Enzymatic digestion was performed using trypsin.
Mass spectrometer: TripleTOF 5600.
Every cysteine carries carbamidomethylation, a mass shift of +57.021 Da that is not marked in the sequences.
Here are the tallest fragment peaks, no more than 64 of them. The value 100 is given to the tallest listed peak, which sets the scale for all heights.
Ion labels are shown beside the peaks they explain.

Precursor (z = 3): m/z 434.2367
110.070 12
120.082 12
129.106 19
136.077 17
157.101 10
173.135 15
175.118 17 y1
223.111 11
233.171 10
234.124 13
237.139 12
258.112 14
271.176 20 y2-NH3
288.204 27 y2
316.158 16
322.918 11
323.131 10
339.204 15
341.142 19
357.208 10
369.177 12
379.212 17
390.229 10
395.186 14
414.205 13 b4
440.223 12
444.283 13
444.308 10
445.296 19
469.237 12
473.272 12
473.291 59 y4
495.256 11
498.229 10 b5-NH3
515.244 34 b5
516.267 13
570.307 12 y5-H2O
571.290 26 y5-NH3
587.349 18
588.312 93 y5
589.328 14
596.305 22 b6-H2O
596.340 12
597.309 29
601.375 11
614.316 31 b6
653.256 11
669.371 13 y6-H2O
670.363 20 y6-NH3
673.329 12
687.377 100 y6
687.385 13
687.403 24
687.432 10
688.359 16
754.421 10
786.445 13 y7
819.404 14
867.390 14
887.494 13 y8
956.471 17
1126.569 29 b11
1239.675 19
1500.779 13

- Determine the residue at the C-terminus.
  R (arginine).

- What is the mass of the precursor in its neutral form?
  It is 1299.688 Da, since (m/z − 1.00728) × 3 gives that value.

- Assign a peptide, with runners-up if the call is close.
    GVEQTVVDNALR (99%)

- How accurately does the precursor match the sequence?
  Compared with the calculated m/z (434.2334), the error amounts to +7.7 ppm.

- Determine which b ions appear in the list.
  b4, b5, b6 and b11.

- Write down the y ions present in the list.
  y1, y2, y4, y5, y6, y7 and y8.